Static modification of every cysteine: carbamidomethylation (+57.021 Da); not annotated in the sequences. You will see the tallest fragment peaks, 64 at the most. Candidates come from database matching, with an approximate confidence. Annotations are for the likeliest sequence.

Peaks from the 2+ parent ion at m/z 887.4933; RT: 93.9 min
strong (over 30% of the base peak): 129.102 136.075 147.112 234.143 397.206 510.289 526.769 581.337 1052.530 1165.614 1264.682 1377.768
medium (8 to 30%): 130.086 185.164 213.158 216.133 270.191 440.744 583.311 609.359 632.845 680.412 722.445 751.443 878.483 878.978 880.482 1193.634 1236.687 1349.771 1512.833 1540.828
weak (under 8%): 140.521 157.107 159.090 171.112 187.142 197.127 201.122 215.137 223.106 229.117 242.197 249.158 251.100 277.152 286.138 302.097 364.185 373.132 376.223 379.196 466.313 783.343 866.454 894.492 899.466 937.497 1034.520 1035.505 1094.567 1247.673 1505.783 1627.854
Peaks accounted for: y1 147.112, y2 234.143, y3 397.206, y4 510.289, y5 609.359, y6 722.445, y8 894.492, y10 1094.567, y11 1193.634, b2 270.191, b4 466.313, b5 581.337, b7 751.443, b8 880.482, b8^2 440.744, b9 937.497, b10 1052.530, b10^2 526.769, b11 1165.614, b11^2 583.311, b12 1264.682, b12^2 632.845, b13 1377.768, b14 1540.828, b15 1627.854, y1-H2O 129.102, y1-NH3 130.086, y2-H2O 216.133, y3-H2O 379.196, b10-H2O 1034.520, b10-NH3 1035.505, a2 242.197, a12 1236.687, a13 1349.771, a14 1512.833, precursor-H2O^2 878.483, precursor-NH3^2 878.978, VA internal 171.112, LV-CO internal 185.164, PV internal 197.127, DL-CO internal 201.122, LV internal 213.158, YS-CO internal 223.106, DL internal 229.117, IY-CO internal 249.158, YS internal 251.100, IY internal 277.152, DVA internal 286.138, EGD internal 302.097, IYS internal 364.185, AEGD internal 373.132, VIY internal 376.223, imm. Y 136.075
ID: RIPVDVAEGDLVIYSK (0.99)
Formula: C80H132N20O25
Monoisotopic mass: 1772.9672 Da
Explained intensity: 95%
Bonds covered: 13 of 15
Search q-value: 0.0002
Residues whose order the peaks leave open: R1-I2, P3-V4

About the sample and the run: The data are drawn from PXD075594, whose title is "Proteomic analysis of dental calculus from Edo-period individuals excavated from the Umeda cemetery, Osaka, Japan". Calculus (<10 mg) decalcified with EDTA (Tryps-IN protocol); EDTA supernatant and washed pellet fractions digested with trypsin and Lys-C, C18 StageTip cleanup; LC-MS/MS on Orbitrap Q Exactive Plus. Sample conditions: organism: Homo sapiens; material: dental calculus (archaeological). Proteolytic enzyme: trypsin. Data were collected with HCD fragmentation on Q Exactive Plus.